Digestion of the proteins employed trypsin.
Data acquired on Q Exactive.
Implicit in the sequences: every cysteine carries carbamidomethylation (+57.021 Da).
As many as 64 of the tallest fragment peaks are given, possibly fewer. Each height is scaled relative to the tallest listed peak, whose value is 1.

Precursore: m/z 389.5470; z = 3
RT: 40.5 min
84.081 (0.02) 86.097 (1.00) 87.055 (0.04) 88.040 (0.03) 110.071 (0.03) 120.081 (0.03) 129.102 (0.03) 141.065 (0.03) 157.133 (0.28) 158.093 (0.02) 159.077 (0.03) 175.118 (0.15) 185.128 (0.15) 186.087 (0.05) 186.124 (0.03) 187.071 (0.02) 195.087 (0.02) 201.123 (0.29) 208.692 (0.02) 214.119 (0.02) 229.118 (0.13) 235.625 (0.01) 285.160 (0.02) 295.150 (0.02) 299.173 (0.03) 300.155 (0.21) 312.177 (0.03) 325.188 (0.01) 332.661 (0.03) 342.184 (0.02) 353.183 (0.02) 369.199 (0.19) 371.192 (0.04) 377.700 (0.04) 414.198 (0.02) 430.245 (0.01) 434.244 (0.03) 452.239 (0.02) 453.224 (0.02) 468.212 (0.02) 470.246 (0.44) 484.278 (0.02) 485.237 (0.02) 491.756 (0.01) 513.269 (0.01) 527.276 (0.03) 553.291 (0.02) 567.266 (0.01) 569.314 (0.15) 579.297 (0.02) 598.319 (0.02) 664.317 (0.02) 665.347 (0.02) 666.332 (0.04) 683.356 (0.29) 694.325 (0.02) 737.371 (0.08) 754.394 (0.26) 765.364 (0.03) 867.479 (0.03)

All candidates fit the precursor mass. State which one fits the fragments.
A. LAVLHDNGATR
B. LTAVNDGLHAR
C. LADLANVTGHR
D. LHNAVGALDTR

Answer: C
The b and y ion matches total 5 for A, 2 for B, 19 for C and 2 for D.

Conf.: very strong, 99%
Fragment annotation:
86.097: imm L/I
470.246: y4
201.123: VT internal
683.356: y6
157.133: a2
754.394: y7
300.155: b3
369.199: y3
569.314: y5
175.118: y1
185.128: b2
229.118: DL internal
737.371: y7-17
186.087: AN internal
666.332: y6-17
377.700: y7^2
371.192: ADLA internal
87.055: imm N
110.071: imm H
312.177: y2
159.077: TG internal
434.244: y8^2
186.124: NV-28 internal
141.065: TG-18 internal
299.173: LAN internal
88.040: imm D
527.276: y10^2
867.479: y8
414.198: DLAN internal
453.224: y4-17
452.239: y4-18
187.071: AD internal
158.093: y1-17
214.119: NV internal
665.347: y6-18
484.278: b5
342.184: y6^2
598.319: b6
295.150: y2-17
195.087: GH internal
285.160: y5^2
235.625: y4^2
491.756: y9^2